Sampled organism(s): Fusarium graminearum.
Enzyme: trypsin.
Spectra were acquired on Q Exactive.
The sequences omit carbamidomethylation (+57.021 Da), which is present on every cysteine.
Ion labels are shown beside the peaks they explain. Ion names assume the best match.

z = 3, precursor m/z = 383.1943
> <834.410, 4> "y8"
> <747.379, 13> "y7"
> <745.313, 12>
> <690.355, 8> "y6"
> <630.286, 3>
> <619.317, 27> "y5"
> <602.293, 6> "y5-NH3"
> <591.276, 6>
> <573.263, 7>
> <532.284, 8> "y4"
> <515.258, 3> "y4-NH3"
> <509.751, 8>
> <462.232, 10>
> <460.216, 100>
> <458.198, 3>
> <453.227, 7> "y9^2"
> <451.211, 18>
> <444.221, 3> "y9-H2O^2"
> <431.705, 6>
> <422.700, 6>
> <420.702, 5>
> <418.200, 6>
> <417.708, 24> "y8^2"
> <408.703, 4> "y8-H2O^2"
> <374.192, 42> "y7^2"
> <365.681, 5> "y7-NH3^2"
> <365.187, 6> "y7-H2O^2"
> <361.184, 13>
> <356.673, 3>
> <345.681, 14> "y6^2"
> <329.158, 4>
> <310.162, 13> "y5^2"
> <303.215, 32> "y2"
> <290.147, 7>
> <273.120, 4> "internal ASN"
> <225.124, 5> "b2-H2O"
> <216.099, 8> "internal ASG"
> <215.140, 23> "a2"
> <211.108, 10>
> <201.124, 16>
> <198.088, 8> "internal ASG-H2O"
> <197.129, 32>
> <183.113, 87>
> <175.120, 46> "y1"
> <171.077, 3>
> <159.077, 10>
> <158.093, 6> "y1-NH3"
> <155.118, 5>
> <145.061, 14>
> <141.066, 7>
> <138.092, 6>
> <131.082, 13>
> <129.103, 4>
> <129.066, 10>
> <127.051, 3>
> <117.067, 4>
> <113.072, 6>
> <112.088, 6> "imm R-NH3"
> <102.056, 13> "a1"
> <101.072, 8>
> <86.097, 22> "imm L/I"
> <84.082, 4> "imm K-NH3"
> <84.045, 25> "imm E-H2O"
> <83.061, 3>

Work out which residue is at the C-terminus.
It is arginine (R).

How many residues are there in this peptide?
It has 11 residues.

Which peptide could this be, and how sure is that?
ELASGASNDKR
Match probability: 0.99

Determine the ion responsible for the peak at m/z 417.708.
m/z 417.708 is due to y8^2, that is, the last 8 residues (SGASNDKR), charge 2+.

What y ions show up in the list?
y1, y2, y4, y5, y6, y7, y8 and y9.